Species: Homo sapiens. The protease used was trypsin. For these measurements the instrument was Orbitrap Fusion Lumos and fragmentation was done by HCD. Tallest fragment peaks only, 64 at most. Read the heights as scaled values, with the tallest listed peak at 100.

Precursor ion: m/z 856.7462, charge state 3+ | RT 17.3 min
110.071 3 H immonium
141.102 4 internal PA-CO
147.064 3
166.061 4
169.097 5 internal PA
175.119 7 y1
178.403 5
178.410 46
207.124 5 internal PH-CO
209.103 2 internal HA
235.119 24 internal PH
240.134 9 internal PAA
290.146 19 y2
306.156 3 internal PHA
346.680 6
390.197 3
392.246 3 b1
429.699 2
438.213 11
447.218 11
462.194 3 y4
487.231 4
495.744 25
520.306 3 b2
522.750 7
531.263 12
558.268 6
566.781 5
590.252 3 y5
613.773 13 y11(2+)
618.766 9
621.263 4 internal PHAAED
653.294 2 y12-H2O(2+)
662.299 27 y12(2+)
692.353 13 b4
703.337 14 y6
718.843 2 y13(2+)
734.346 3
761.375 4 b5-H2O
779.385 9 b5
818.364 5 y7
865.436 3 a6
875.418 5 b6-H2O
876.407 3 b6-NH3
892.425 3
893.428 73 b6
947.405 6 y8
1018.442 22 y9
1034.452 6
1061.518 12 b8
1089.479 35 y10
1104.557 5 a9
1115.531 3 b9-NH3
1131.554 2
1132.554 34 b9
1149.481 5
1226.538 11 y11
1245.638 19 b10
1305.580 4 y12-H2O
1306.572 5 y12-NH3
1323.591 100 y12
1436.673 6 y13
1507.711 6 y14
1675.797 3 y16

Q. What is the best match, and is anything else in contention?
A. (+304.21)-SQGDSNPAAIPHAAEDIQGDDR
Chance of being right: 0.99

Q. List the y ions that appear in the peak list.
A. y1, y2, y4, y5, y6, y7, y8, y9, y10, y11, y12, y13, y14 and y16.

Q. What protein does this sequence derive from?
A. Platelet-activating factor acetylhydrolase IB subunit alpha2 (PAFAH1B2, P68402), residues 2 to 23.

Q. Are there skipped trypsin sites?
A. No site was missed.